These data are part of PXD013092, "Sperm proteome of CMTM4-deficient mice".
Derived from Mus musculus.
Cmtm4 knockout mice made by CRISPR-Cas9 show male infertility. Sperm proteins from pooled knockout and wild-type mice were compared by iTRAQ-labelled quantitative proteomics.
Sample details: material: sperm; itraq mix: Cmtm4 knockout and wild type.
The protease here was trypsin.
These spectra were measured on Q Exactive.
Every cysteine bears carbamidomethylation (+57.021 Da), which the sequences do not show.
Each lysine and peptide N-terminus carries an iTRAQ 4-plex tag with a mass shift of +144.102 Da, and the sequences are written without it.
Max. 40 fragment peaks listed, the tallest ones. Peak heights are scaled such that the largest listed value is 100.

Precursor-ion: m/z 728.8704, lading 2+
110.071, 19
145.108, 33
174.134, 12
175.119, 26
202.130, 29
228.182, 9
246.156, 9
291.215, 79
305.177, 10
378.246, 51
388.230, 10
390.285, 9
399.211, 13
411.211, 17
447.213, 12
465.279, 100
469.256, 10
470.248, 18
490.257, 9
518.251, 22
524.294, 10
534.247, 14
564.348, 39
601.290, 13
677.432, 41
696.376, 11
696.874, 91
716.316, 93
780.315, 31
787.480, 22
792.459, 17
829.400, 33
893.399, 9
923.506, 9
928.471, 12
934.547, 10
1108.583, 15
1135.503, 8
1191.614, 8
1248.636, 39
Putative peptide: GM(ox)GGAMDLVSSK, probability 85% or GMGGAM(ox)DLVSSK, probability 10%
Modifications: oxidation on M2 | Cleavages seen: 9 of 11 | Order not shown by the fragments: G3-A5
Peaks accounted for, taking the likeliest candidate:
291.215,y1
378.246,y2
465.279,y3
564.348,y4
677.432,y5
792.459,y6
923.506,y7
1108.583,y10
202.130,b1
534.247,b5
780.315,b7
893.399,b8
1191.614,y11-CH4SO
399.211,b4-CH4SO
470.248,b5-CH4SO
601.290,b6-CH4SO
716.316,b7-CH4SO
829.400,b8-CH4SO
928.471,b9-CH4SO
174.134,a1
696.874,precursor-CH4SO++
145.108,cleaved tag